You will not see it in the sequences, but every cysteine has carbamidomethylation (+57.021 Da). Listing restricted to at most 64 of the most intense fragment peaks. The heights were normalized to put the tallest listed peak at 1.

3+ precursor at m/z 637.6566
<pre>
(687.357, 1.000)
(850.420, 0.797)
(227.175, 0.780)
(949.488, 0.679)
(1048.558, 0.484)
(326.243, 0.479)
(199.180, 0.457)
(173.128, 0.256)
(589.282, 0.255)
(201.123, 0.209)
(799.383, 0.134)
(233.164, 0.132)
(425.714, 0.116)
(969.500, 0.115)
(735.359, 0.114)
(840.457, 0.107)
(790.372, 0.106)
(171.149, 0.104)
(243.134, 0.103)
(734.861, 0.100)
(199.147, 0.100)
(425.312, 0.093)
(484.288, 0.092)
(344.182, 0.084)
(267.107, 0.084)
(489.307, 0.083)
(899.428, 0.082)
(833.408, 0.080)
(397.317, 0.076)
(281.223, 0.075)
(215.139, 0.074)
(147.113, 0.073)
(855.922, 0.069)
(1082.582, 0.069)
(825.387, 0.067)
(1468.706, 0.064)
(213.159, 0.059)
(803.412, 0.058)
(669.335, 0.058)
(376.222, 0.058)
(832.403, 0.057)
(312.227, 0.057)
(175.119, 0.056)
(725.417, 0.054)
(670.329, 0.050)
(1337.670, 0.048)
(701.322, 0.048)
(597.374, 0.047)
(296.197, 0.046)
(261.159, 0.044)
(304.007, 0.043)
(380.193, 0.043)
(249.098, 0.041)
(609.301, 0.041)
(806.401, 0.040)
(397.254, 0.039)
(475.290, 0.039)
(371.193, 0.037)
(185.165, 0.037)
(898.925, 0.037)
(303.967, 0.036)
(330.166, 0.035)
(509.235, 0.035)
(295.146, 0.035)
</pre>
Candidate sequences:
1) ISIEMN[Ammonia-loss]GTLEDQLSHLK | 70%
Neutral mass: 1909.948 Da
Annotated peaks: y1 147.11, y3 397.25, y4 484.29, y5 597.37, y7 840.46, y8 969.50, y9 1082.58, y12 1337.67, y12^2 669.34, y13 1468.71, y13^2 734.86, y14^2 799.38, y15^2 855.92, y16^2 899.43, b2 201.12, y14-H2O^2 790.37, b3-H2O 296.20, a2 173.13, y13^2 M+1 735.36

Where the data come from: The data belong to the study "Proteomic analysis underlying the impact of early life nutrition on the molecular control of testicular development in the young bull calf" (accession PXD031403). The analysed material came from Bos taurus. Conditions of this sample: material: testes parenchyma. The digesting enzyme was trypsin. MS/MS on Q Exactive, fragmentation by HCD.